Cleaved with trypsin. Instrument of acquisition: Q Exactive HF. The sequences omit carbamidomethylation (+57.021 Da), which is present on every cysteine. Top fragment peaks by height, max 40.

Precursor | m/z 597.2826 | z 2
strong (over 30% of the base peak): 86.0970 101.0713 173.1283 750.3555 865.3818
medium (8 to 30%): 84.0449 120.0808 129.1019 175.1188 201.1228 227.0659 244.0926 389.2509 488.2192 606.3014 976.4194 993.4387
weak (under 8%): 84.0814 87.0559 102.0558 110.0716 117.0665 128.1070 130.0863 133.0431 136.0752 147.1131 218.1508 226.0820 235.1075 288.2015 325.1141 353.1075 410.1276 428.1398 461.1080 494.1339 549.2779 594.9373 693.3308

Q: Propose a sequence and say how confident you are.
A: SIQDGSGCTIR
Conf.: 0.99
Other possibilities: none close

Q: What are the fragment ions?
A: {"173.13": "a2", "101.07": "immonium Q", "86.10": "immonium L/I", "750.36": "y7", "865.38": "y8", "993.44": "y9", "201.12": "b2", "488.22": "y9-H2O++", "175.12": "y1", "84.04": "immonium Q-NH3", "606.30": "y5", "976.42": "y9-NH3", "244.09": "internal QD", "389.25": "y3", "549.28": "y4", "693.33": "y6", "288.20": "y2", "133.04": "immonium C(cam)"}